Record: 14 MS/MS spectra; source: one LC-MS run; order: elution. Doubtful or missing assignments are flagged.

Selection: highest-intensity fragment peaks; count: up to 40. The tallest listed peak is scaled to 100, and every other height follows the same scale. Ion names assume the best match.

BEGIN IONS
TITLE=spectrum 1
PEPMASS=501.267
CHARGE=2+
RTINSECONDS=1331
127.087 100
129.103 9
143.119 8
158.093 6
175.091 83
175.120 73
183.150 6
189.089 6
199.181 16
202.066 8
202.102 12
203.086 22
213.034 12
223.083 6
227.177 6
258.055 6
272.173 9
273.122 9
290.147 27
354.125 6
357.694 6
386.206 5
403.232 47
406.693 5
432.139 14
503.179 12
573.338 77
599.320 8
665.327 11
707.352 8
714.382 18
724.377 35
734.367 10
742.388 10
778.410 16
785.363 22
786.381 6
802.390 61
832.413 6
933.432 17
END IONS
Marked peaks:
175.120	y1
714.382	y6
357.694	y6++
189.089	b2
158.093	y1-NH3
599.320	y5-H2O
Peptide: TSVPLEEAR - 0.90
Elemental formula: C42H72N12O16

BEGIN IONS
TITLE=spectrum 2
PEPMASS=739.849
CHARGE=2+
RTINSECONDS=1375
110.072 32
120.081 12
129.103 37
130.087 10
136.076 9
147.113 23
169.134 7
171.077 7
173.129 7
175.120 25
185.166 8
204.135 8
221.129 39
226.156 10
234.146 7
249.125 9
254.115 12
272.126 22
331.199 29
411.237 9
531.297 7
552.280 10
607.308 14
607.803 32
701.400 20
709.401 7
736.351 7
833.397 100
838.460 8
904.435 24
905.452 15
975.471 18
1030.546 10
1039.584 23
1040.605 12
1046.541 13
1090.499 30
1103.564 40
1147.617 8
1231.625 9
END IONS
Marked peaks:
175.120	y1
736.351	y8
833.397	y9
904.435	y10
975.471	y11
1090.499	y12
171.077	b2-H2O
272.126	b3-H2O
Peptide: STTVDAAPGSAMGTGR - 0.90
Elemental formula: C58H99N19O24S

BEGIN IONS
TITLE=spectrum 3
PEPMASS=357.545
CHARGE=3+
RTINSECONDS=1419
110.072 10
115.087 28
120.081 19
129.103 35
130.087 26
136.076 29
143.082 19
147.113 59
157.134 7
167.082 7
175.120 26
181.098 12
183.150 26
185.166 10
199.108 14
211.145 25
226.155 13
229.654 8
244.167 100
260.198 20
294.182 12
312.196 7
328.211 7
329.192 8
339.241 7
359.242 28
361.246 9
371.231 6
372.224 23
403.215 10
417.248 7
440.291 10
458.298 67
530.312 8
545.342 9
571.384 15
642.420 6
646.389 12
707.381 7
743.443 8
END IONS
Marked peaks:
175.120	y1
417.248	y3
545.342	y4
646.389	y5
743.443	y6
372.224	y6++
185.166	a2
Peptide: LVDPTKIER - 0.90
Elemental formula: C47H83N13O15

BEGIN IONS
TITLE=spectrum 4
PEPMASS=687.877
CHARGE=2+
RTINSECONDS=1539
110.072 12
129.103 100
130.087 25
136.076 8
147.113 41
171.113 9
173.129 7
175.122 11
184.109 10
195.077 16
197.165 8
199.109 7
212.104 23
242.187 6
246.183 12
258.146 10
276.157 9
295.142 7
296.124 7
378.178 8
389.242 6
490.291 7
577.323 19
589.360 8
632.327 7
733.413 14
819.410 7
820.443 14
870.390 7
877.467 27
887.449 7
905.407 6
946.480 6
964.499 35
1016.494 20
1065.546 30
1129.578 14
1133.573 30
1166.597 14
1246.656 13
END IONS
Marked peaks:
147.113	y1
246.183	y2
589.360	y5
819.410	y7
1133.573	y11
1246.656	y12
242.187	b2
887.449	b9
1016.494	b10
1129.578	b11
129.103	y1-H2O
130.087	y1-NH3
258.146	int(GTV)
Peptide: KLGGTVDDTELVK - 0.99
Elemental formula: C59H103N15O22

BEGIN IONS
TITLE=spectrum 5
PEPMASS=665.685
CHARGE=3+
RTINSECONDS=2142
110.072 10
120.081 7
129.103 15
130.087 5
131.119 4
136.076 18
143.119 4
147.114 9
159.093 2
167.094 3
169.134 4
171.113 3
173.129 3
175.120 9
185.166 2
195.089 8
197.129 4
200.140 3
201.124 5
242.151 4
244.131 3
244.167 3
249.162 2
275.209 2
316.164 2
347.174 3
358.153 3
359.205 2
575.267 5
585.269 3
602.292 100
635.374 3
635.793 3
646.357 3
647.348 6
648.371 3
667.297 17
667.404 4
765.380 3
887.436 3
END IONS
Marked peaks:
147.114	y1
242.151	b2
129.103	y1-H2O
130.087	y1-NH3
635.374	b6-NH3
Peptide: LQPVTLGKDDENNPDLVK - 0.60

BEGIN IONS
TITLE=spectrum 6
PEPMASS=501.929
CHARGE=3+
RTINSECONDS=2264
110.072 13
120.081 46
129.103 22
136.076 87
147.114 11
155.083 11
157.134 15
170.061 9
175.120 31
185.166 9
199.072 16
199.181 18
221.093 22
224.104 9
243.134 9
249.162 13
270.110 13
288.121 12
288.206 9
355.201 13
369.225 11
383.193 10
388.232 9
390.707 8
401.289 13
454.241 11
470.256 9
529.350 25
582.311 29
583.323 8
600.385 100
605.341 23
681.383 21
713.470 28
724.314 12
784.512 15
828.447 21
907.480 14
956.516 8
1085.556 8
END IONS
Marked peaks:
175.120	y1
388.232	y4
582.311	y6
681.383	y7
828.447	y8
956.516	y9
1085.556	y10
221.093	b2
110.072	imm. H
120.081	imm. F
136.076	imm. Y
Peptide: YGVVEQFVGHGVGR - 0.99
Elemental formula: C68H102N20O19
Likely co-fragmented peptide: ESAIAQIIR/2 at m/z 500.79, with b3 288.121, y2 288.206, y3 401.289, y4 529.350, y5 600.385, y6 713.470, y7 784.512

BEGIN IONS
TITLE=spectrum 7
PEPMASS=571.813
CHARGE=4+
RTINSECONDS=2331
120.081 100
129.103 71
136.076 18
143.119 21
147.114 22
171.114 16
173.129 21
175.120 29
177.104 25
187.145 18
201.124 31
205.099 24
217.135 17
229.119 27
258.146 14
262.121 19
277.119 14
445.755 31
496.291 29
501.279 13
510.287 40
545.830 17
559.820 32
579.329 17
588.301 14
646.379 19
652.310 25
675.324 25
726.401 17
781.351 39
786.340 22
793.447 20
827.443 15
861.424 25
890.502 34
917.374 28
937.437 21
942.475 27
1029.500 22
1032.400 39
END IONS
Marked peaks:
147.114	y1
646.379	y5
793.447	y6
890.502	y7
445.755	y7++
510.287	b10++
559.820	b11++
129.103	y1-H2O
501.279	b10-H2O++
258.146	int(TGV)
120.081	imm. F
Peptide: ATNHKPLTGVVFEPFEELKK - 0.90
Elemental formula: C106H166N26O30

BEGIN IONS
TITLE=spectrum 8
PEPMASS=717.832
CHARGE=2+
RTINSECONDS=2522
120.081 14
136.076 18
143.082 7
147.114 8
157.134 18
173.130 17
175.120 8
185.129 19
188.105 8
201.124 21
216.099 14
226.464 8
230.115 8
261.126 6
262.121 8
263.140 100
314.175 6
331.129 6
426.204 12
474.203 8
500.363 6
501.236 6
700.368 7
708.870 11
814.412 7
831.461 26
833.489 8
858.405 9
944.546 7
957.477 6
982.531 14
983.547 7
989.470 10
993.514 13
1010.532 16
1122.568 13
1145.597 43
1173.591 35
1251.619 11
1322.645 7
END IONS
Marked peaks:
147.114	y1
858.405	y8
957.477	y9
216.099	b2
331.129	b3
188.105	a2
120.081	imm. F
136.076	imm. Y
Peptide: NTDFVAYSGEGFK - 0.90
Elemental formula: C65H91N15O22

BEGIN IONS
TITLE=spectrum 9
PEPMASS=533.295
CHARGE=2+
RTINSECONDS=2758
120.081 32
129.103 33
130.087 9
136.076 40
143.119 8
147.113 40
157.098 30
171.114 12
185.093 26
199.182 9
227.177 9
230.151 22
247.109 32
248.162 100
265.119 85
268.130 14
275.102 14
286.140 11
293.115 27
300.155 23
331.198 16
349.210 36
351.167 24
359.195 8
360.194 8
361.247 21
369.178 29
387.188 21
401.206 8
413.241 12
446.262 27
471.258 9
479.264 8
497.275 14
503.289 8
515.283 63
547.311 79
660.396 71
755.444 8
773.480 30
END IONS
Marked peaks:
147.113	y1
248.162	y2
361.247	y3
547.311	y5
660.396	y6
773.480	y7
293.115	b2
129.103	y1-H2O
130.087	y1-NH3
230.151	y2-H2O
275.102	b2-H2O
265.119	a2
143.119	int(LG-CO)
171.114	int(LG)
199.182	int(IL-CO)
227.177	int(IL)
300.155	int(LGE)
401.206	int(GELT)
413.241	int(ILGE)
136.076	imm. Y
Peptide: EYILGELTK - 0.99
Elemental formula: C49H80N10O16

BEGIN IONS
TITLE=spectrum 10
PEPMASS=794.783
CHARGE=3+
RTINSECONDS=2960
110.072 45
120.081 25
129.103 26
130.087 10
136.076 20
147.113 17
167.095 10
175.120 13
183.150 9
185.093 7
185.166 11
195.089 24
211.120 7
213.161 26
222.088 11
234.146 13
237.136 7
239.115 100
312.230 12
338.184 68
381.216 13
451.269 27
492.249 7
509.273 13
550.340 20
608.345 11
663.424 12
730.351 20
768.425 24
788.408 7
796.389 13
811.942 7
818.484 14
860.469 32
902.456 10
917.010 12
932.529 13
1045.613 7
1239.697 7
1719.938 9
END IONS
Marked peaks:
147.113	y1
234.146	y2
381.216	y3
509.273	y4
608.345	y5
818.484	y7
932.529	y8
1045.613	y9
1239.697	y11
768.425	y14++
811.942	y15++
1719.938	y16
860.469	y16++
917.010	y17++
239.115	b2
338.184	b3
451.269	b4
550.340	b5
663.424	b6
129.103	y1-H2O
130.087	y1-NH3
492.249	y4-NH3
211.120	a2
167.095	int(GH-CO)
185.093	int(PS)
185.166	int(VL-CO)
195.089	int(GH)
213.161	int(VL)
237.136	int(HV)
312.230	int(VLV)
110.072	imm. H
120.081	imm. F
Peptide: THVLVLPSPAQGHINPIVQFSK - 0.99
Elemental formula: C110H176N30O29

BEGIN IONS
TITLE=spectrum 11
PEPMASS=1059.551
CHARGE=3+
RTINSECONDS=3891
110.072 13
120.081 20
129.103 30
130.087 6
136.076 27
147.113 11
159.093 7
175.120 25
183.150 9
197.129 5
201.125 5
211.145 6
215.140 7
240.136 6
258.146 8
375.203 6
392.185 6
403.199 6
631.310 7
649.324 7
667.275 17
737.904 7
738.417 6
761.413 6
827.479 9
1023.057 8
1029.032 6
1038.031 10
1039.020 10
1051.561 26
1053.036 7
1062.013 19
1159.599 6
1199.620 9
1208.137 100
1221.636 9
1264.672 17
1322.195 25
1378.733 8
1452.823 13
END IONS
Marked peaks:
175.120	y1
1221.636	y12
761.413	y15++
1023.057	y20++
1051.561	y21++
1159.599	y23++
1208.137	y24++
1264.672	y25++
1322.195	y26++
1378.733	y27++
258.146	b3
649.324	b6
1199.620	y24-NH3++
240.136	b3-H2O
403.199	b4-H2O
631.310	b6-H2O
129.103	a2
183.150	int(LP-CO)
201.125	int(SI)
211.145	int(LP)
392.185	int(YID)
136.076	imm. Y
159.093	imm. W
Peptide: VGTYIDLPSEGPAIIEGSRPPPGWPSAGSIR - 0.90
Elemental formula: C143H222N38O44

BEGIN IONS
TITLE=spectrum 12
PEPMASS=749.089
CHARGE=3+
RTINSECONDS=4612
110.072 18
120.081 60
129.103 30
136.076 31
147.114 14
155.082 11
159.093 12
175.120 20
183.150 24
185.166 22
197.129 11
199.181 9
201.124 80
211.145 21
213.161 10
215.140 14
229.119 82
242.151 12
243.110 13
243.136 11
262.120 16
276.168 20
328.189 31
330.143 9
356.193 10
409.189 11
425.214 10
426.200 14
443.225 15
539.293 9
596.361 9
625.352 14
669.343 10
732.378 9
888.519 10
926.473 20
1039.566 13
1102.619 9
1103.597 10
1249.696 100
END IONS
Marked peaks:
147.114	y1
356.193	y6++
926.473	y8
1039.566	y9
1249.696	y11
625.352	y11++
229.119	b2
328.189	b3
129.103	y1-H2O
201.124	a2
183.150	int(IP-CO)
185.166	int(LV-CO)
211.145	int(IP)
213.161	int(LV)
242.151	int(QL)
243.110	int(NGA)
330.143	int(SNGA)
443.225	int(SQLN)
110.072	imm. H
Peptide: DLVLSNGALIPLLSQLNEHAK - 0.90
Elemental formula: C100H169N27O31

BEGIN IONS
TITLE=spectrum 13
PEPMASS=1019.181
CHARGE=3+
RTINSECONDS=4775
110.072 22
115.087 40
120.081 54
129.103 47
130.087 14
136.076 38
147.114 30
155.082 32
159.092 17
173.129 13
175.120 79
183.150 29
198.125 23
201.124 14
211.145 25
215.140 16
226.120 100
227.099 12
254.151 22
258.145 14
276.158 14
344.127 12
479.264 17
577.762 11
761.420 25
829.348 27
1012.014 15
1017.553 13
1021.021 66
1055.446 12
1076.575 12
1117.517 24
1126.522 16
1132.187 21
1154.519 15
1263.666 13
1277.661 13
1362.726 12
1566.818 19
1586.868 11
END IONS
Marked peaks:
147.114	y1
1076.575	y8
1277.661	y11
1586.868	y14
829.348	b7
1055.446	b9
1154.519	b10
577.762	b10++
129.103	y1-H2O
130.087	y1-NH3
1126.522	a10
110.072	imm. H
136.076	imm. Y
159.092	imm. W
Peptide: ANHEYDVPEVIAMPIVGGSPQYLEWLK - 0.90
Elemental formula: C141H211N33O41S

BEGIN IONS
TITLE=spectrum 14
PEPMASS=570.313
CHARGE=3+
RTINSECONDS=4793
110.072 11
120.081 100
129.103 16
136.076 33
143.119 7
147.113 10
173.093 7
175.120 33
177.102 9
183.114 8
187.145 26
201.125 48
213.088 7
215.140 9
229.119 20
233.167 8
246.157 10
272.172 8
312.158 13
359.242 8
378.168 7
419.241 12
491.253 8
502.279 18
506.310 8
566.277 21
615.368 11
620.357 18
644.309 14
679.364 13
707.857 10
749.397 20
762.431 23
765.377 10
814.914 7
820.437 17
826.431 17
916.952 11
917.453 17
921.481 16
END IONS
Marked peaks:
175.120	y1
246.157	y2
359.242	y3
506.310	y4
620.357	y5
749.397	y6
820.437	y7
921.481	y8
229.119	b2
491.253	b4
201.125	a2
173.093	int(TA)
187.145	int(LT-CO)
215.140	int(LT)
378.168	int(DYV)
120.081	imm. F
136.076	imm. Y
Peptide: LDYVLALTAENFLAR - 0.99
Elemental formula: C79H125N19O23
Likely co-fragmented peptide: FPDVANLEFLM[+15.9949]FPR/3 at m/z 571.29, with y2 272.172, y3 419.241, y4 566.277, b6 644.309, y5 679.364, y6 826.431

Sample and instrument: Digested with trypsin. Spectra were acquired by HCD fragmentation.